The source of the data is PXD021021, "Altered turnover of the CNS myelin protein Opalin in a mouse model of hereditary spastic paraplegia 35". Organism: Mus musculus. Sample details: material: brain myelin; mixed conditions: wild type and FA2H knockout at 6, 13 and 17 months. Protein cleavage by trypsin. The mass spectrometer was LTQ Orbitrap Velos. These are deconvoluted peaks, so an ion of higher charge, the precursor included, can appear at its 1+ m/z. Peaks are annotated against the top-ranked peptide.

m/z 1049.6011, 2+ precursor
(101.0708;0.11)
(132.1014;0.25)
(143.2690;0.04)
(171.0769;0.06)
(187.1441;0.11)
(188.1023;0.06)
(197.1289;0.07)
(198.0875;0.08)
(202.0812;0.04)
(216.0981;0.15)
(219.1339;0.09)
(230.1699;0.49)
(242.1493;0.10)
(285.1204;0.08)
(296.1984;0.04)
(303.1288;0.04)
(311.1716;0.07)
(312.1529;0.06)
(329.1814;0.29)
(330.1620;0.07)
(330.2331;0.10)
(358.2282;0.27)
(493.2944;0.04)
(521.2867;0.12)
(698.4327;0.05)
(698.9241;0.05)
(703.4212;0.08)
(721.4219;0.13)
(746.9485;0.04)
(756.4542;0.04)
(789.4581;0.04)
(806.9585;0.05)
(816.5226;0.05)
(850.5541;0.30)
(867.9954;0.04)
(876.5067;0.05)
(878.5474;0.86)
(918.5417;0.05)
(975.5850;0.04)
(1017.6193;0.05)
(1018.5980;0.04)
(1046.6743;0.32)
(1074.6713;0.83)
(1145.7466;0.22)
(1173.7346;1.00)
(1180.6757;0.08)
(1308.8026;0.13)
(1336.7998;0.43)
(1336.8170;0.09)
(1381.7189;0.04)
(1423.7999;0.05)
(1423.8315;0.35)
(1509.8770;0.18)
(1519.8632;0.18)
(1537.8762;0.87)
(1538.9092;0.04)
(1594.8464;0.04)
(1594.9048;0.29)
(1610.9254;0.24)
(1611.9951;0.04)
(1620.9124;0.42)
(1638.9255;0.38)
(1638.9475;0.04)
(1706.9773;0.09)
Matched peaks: 132.1014 -> y1 +L, 219.1339 -> y2 +S, 789.4581 -> y12++, 358.2282 -> b1 +(+229.16)-Q, 521.2867 -> b2 +Y, 878.5474 -> b3 +K(+229.16), 1074.6713 -> b5 +PV, 1173.7346 -> b6 +V, 1336.7998 -> b7 +Y, 1423.8315 -> b8 +S, 1537.8762 -> b9 +N, 1638.9255 -> b10 +T, 876.5067 -> b11++ +I, 329.1814 -> y3-H2O, 330.1620 -> y3-NH3, 703.4212 -> b8-H2O++, 1519.8632 -> b9-H2O, 1620.9124 -> b10-H2O, 867.9954 -> b11-NH3++, 330.2331 -> a1, 493.2944 -> a2, 850.5541 -> a3, 1046.6743 -> a5, 1145.7466 -> a6, 1308.8026 -> a7, 1509.8770 -> a9, 1610.9254 -> a10, 188.1023 -> int(NT-CO), 197.1289 -> int(PV), 198.0875 -> int(NT-H2O), 202.0812 -> int(SN), 216.0981 -> int(NT), 242.1493 -> int(IQ), 285.1204 -> int(SNT-H2O), 296.1984 -> int(PVV), 303.1288 -> int(SNT), 101.0708 -> imm(Q), 230.1699 -> whole tag
Plausible peptides: {"(+229.16)-QYK(+229.16)PVVYSNTIQSL": "almost certain"}
Precursor mass error: +0.0 ppm
Intensity explained: 85%
Backbone bonds with an ion: 12 of 13
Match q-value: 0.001
From protein: Guanine nucleotide-binding protein G(o) subunit alpha (Gnao1, P18872)
Taxon: Mus musculus
Observed mass: 2097.188 Da
Specificity: one end was not made by the enzyme
Residues whose order the peaks leave open: P4-V5